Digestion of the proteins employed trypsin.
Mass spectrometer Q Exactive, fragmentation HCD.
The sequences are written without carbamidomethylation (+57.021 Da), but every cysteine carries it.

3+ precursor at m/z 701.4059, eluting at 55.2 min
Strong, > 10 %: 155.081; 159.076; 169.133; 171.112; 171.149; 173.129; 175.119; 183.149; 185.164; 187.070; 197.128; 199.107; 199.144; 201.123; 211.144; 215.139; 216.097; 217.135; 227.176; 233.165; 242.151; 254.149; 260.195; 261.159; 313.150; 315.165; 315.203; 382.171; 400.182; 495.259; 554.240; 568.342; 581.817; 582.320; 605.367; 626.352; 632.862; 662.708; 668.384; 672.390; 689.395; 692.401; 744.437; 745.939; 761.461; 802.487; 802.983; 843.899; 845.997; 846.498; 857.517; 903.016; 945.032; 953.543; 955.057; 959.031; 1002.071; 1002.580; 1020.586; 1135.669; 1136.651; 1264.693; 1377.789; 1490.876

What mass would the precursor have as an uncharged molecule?
The calculation (m/z − 1.00728) × 3 returns 2101.196 Da.

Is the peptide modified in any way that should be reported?
No reportable modification.

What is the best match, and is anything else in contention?
VPTNSLLIENFLRPFTLK
Confidence: 99%
Alternative assignments: none

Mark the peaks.
m/z 953.54: y16^2
m/z 903.02: y15^2
m/z 668.38: y17^3
m/z 745.94: y12^2
m/z 171.11: internal PT-CO
m/z 169.13: a2
m/z 1264.69: y10
m/z 744.44: y6-NH3
m/z 689.40: y11^2
m/z 197.13: b2
m/z 846.50: y14^2 M+1
m/z 199.11: internal PT
m/z 802.98: y13^2 M+1
m/z 1377.79: y11
m/z 846.00: y14^2
m/z 1002.58: y17^2 M+1
m/z 802.49: y13^2
m/z 857.52: y7-NH3
m/z 605.37: y5
m/z 1135.67: y9
m/z 216.10: internal TN
m/z 313.15: internal PTN
m/z 201.12: internal SL
m/z 233.17: internal FL-CO
m/z 1002.07: y17^2
m/z 215.14: internal TL
m/z 568.34: y9^2
m/z 1490.88: y12
m/z 400.18: internal PTNS
m/z 261.16: internal FL
m/z 315.17: internal NSL
m/z 761.46: y6
m/z 260.20: y2
m/z 945.03: y16-NH3^2
m/z 626.35: internal PTNSLL
m/z 173.13: internal SL-CO
m/z 632.86: y10^2
m/z 227.18: internal LL